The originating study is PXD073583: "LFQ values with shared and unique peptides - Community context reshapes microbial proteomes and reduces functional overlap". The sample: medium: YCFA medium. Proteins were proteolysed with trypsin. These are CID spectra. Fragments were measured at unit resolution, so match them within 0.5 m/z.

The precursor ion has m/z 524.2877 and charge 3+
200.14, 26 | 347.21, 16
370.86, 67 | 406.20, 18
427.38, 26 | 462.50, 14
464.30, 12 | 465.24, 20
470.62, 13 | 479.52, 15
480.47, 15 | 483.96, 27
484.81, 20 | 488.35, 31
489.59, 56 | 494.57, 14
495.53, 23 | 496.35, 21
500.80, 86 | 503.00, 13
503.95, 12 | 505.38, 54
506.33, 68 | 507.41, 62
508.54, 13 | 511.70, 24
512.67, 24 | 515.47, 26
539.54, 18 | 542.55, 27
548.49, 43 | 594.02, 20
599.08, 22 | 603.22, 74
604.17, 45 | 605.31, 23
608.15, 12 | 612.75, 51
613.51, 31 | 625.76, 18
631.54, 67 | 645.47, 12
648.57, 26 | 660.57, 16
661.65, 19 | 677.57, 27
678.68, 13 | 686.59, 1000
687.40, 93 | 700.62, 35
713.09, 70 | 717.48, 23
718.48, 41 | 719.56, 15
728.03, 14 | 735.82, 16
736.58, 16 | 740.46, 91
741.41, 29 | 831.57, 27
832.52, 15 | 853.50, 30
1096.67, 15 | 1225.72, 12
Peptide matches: {"AKFEELIHDLVEK": 0.99}
PTMs: none | Elemental formula: C72H115N17O22 | Monoisotopic mass: 1569.8403 Da | Explained intensity: 57% | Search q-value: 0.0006 | Precursor neutral mass: 1569.841 Da | Residues whose order the peaks leave open: F3-E4, H8-D9
Ion assignments:
m/z 200.14: b2
m/z 370.86: y6²⁺
m/z 427.38: y7²⁺
m/z 483.96: y8²⁺
m/z 488.35: y4
m/z 500.80: y12³⁺
m/z 542.55: b9²⁺
m/z 548.49: y9²⁺
m/z 599.08: b10²⁺
m/z 648.57: b11²⁺
m/z 686.59: y11²⁺
m/z 713.09: b12²⁺
m/z 718.48: b6
m/z 719.56: b6 13C
m/z 740.46: y6
m/z 831.57: b7
m/z 832.52: b7 13C
m/z 853.50: y7